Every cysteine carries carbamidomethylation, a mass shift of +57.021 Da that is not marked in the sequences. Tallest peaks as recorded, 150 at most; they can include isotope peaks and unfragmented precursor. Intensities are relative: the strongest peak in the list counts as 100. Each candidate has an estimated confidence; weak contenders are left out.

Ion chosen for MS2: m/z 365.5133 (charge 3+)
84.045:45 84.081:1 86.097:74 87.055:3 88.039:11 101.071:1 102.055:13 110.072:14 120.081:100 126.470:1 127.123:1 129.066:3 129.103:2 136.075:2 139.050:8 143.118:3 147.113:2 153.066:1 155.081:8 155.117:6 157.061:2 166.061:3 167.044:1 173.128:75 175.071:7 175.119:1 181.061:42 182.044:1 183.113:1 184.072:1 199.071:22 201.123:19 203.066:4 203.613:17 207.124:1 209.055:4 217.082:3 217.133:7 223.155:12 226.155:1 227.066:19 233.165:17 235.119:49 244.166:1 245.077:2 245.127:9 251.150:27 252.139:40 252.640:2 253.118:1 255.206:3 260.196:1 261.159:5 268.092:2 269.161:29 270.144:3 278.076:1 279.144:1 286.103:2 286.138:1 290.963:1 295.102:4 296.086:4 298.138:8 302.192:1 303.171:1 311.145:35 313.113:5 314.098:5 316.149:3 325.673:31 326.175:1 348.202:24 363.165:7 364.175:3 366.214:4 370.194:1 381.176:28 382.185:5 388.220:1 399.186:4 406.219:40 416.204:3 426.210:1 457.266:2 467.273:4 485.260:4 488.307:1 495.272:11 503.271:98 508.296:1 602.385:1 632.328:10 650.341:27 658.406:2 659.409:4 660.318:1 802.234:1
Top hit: EDSIFPHIH, 99%
Molecular formula: C50H71N13O15 | Monoisotopic mass: 1093.5193 Da | Mass error: -1.1 ppm | Explained intensity: 75% | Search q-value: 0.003 | Measured neutral mass: 1093.518 Da | Residues whose order the peaks leave open: E1-D2, S3-I4, I8-H9
Explained peaks:
imm. F	120.081
y4	503.271
SI-CO internal	173.128
imm. L/I	86.097
PH internal	235.119
imm. E-H2O	84.045
y3	406.219
y4 2+	252.139
y5 2+	325.673
y2	269.161
y5	650.341
y2-H2O	251.150
PHI internal	348.202
b2-H2O	227.066
SI internal	201.123
IF-CO internal	233.165
y3 2+	203.613
imm. H	110.072
a1	102.055
IFPH internal	495.272
imm. D	88.039
FP internal	245.127
DSI-H2O internal	298.138
FP-CO internal	217.133
DS-CO internal	175.071
FPH internal	382.185
b3-H2O	314.098
IF internal	261.159
y4-H2O	485.260
DS internal	203.066
a2	217.082
DSI internal	316.149
b2	245.077
y4 2+ isotope	252.640
y5 2+ isotope	326.175
SI-H2O internal	183.113
PH-CO internal	207.124

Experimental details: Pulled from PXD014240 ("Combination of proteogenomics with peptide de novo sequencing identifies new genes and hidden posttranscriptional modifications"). Organism: Sordaria macrospora. Sample details: strain: R19027 (wild type); genotype: wild type; genome: PRJNA391581; material: mycelium; time: 7 days; medium: BMM liquid medium; method: trypsin digestion, pH 8. The peptides result from digestion with trypsin.